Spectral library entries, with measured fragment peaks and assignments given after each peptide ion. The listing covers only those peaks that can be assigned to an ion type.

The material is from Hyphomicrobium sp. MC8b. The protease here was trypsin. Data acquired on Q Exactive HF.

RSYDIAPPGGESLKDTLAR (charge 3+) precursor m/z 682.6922
175.119 : 29 "y1";
212.102 : 3 "PGG internal";
229.128 : 3 "y2-NH3";
246.156 : 4 "y2";
252.133 : 4 "PPG internal";
309.154 : 4 "b5-H2O^2";
438.196 : 7 "PPGGE internal";
460.288 : 33 "y4";
505.203 : 7 "b4-NH3";
522.229 : 62 "b4";
573.808 : 4 "y11^2";
575.318 : 19 "y5";
622.335 : 20 "y12^2";
635.314 : 46 "b5";
662.352 : 3 "y13-NH3^2";
670.863 : 23 "y13^2";
678.354 : 32 "a6";
703.407 : 18 "y6";
706.352 : 100 "b6";
816.493 : 7 "y7";
903.523 : 16 "y8";
1146.612 : 25 "y11";
1243.663 : 50 "y12";
1340.723 : 3 "y13"
Estimated probability: 0.99